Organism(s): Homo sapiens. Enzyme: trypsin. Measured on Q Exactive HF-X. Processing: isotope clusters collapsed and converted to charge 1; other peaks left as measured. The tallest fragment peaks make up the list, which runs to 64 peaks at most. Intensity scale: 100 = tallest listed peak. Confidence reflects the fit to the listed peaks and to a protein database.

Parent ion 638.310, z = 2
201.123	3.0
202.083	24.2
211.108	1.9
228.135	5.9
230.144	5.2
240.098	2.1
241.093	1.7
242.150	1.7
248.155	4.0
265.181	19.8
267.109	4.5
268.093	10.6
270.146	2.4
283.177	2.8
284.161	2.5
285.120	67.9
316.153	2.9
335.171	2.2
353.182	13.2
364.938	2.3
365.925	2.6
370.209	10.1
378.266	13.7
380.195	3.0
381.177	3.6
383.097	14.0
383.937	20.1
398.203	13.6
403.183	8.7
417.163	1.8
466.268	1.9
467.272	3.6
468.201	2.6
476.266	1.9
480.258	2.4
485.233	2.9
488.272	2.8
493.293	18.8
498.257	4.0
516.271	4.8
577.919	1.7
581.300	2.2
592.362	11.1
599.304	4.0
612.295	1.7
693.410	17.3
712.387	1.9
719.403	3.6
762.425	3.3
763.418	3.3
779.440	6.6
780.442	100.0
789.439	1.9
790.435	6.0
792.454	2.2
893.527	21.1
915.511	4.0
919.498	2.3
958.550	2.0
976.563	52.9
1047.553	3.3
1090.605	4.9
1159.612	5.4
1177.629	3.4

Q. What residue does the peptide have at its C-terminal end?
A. K, that is, lysine.

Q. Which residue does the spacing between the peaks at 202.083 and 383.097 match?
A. The interval measures 181.014 and matches threonine (T) with phosphorylation, residue mass 181.014.

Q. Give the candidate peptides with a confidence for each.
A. SNT(ph)ISTVDLNK(+4)
How sure: 0.95

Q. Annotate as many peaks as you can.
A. int IS at 201.123; b2 at 202.083; int LN at 228.135; y2-NH3 at 248.155; y2 at 265.181; b3-H3PO4 at 285.120; int TVD at 316.153; y3 at 378.266; b3 at 383.097; b4-H3PO4 at 398.203; int STVD at 403.183; y4-NH3 at 476.266; b5-H3PO4 at 485.233; y4 at 493.293; y5 at 592.362; y6 at 693.410; y7-H2O at 762.425; y7-NH3 at 763.418; y7 at 780.442; y8 at 893.527; y9-H3PO4 at 976.563; y10-H3PO4 at 1090.605